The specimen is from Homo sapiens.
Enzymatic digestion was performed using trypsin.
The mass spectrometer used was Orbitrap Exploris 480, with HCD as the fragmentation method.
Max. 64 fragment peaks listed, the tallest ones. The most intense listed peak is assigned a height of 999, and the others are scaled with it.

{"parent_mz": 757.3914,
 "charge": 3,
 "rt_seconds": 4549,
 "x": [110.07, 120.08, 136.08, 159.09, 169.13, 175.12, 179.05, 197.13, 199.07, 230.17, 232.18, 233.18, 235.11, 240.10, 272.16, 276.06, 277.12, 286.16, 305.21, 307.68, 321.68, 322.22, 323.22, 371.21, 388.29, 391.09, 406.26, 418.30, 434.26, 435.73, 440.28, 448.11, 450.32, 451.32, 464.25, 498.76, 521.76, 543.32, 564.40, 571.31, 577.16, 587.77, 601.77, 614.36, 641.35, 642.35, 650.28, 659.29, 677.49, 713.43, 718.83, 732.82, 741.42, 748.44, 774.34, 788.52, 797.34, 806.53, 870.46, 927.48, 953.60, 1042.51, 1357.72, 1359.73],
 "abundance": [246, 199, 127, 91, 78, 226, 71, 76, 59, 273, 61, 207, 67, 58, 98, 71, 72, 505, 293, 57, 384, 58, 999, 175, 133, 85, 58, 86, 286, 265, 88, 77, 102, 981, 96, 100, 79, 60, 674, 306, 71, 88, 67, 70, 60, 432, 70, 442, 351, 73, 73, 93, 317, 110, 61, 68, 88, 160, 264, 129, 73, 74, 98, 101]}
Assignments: 110.07 = Imm-H, 120.08 = Imm-F, 276.06 = internal-DC(+57.02), 277.12 = internal-FQ(+0.98), 286.16 = b2++, 305.21 = cleaved tag, 321.68 = b3++, 371.21 = b4++, 391.09 = internal-DC(+57.02)D, 406.26 = a1, 434.26 = b1, 435.73 = b5++, 448.11 = internal-GDC(+57.02)D, 451.32 = y1, 464.25 = b6++, 521.76 = b7++, 543.32 = a2, 564.40 = y2, 571.31 = b2, 601.77 = b8++, 614.36 = a3, 642.35 = b3, 650.28 = b9-H2O++, 659.29 = b9++, 677.49 = y3, 713.43 = a4, 732.82 = b10++, 741.42 = b4, 788.52 = y4-H2O, 797.34 = b11++, 806.53 = y4, 870.46 = b5, 927.48 = b6, 953.60 = y5, 1042.51 = b7
Ranked matches:
- (+304.21)-EHAVEGDC(+57.02)DFQ(+0.98)LLK(+304.21) (99%)
Modifications: a TMTpro tag on the N-terminus, carbamidomethylation on C8, deamidation on Q11 and a TMTpro tag on K14 | Calculated mass: 2269.1546 Da | Error: -1.0 ppm | Explained intensity: 67% | Cleavages seen: 13 of 13 | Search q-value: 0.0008 | Protein: Alpha-2-HS-glycoprotein (AHSG, P02765) | Species: Homo sapiens